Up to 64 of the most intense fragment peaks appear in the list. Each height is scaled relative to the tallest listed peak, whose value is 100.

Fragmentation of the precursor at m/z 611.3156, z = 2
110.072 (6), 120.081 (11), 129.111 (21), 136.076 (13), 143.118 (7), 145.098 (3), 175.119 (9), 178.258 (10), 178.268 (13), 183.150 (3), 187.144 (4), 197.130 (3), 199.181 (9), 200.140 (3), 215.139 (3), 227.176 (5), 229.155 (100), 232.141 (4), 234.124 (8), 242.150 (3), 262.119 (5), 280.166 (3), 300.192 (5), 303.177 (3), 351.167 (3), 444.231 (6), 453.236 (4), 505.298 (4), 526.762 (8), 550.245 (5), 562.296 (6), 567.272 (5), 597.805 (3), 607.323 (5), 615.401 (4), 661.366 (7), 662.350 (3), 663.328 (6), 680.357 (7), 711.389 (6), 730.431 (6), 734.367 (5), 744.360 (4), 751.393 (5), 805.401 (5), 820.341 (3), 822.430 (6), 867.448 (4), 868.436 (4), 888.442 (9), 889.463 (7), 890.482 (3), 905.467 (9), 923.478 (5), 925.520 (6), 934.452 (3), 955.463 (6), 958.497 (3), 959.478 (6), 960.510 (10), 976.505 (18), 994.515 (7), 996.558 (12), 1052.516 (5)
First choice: NFADLVTANTR
Conf.: strong, 90%
Formula: C52H84N16O18
Theoretical neutral mass: 1220.6149 Da
Matched intensity: 12%
Bond coverage: 4 of 10
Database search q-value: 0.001
Source protein: Sensory box/GGDEF family protein (RHE_CH03026, Q2K5U3)
Organism: Rhizobium etli
Peak annotations:
immonium F	120.081
y1	175.119
a2	234.124
b2	262.119
y5	562.296
y6	661.366
b7-NH3	744.360
y9	960.510

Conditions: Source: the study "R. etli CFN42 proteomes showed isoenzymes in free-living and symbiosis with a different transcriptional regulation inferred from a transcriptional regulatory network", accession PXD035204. The sample analysed here came from Rhizobium etli CFN 42. Sample conditions: strain: CFN42; material: free-living cells; setting: free-living culture; time: 6 h growth; medium: minimal medium with ammonium chloride and succinate. Proteolytic enzyme: trypsin. Acquisition details: instrument LTQ, fragmentation HCD.